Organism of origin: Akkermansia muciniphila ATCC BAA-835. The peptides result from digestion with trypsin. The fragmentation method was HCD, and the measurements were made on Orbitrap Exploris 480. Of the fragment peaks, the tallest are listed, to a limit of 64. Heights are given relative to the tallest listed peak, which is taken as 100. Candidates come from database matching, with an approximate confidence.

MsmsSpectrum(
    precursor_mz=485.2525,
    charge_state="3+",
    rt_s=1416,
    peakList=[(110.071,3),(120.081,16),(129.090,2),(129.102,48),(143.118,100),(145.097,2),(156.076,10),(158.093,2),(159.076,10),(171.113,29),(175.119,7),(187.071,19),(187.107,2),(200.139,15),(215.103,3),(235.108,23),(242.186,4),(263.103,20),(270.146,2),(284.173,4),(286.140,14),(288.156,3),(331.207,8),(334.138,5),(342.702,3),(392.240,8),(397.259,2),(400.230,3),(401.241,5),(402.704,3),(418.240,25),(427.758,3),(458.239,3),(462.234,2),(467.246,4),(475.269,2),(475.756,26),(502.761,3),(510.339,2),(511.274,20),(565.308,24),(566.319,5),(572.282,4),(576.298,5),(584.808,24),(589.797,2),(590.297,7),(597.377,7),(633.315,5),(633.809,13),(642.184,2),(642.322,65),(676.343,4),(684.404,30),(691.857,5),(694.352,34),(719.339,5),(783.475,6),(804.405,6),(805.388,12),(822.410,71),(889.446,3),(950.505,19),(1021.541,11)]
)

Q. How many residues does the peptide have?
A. Its length is 13 residues.

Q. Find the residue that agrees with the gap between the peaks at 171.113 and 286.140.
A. The peaks are 115.027 apart, matching aspartate (D) with residue mass 115.027.

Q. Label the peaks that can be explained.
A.
m/z 175.119: y1
m/z 331.207: y3
m/z 418.240: y4
m/z 565.308: y5
m/z 694.352: y6
m/z 822.410: y7
m/z 950.505: y8
m/z 475.756: y8 2+
m/z 1021.541: y9
m/z 511.274: y9 2+
m/z 584.808: y10 2+
m/z 642.322: y11 2+
m/z 691.857: y12 2+
m/z 171.113: b2
m/z 286.140: b3
m/z 889.446: b8
m/z 158.093: y1-NH3
m/z 400.230: y4-H2O
m/z 676.343: y6-H2O
m/z 804.405: y7-H2O
m/z 805.388: y7-NH3
m/z 402.704: y7-H2O 2+
m/z 467.246: y8-NH3 2+
m/z 502.761: y9-NH3 2+
m/z 576.298: y10-NH3 2+
m/z 633.315: y11-H2O 2+
m/z 633.809: y11-NH3 2+
m/z 143.118: a2
m/z 187.107: internal VD-CO
m/z 200.139: internal AK
m/z 215.103: internal VD
m/z 235.108: internal FS
m/z 263.103: internal DF
m/z 334.138: internal DFA
m/z 462.234: internal DFAK
m/z 475.269: internal FAKQ
m/z 120.081: immonium F

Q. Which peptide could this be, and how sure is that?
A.
* AVDFAKQEFSGVR (firm, 99%)

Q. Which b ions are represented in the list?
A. b2, b3 and b8.